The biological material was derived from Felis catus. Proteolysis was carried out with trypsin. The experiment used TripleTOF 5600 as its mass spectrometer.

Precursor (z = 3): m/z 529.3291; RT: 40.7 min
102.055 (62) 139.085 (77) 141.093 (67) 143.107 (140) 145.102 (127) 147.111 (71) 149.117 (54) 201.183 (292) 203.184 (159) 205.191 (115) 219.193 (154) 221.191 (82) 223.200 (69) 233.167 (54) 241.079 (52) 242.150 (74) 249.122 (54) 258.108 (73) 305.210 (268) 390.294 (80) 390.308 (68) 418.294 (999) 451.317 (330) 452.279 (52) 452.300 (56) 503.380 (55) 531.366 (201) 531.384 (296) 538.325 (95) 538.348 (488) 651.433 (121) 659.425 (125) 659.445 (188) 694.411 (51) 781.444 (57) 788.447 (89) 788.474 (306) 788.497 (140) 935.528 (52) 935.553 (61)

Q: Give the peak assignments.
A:
m/z 451.317: y1 +K[+304.2054]
m/z 538.348: y2 +S
m/z 651.433: y3 +L
m/z 418.294: b1 +[+304.2054]-I
m/z 531.384: b2 +I
m/z 659.445: b3 +Q
m/z 788.474: b4 +E
m/z 935.553: b5 +F
m/z 390.308: a1
m/z 503.380: a2
m/z 242.150: int. IQ
m/z 258.108: int. QE
m/z 102.055: E immonium
m/z 305.210: whole tag

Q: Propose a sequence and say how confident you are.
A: [+304.2054]-IIQEFLSK[+304.2054] (confident, 99%)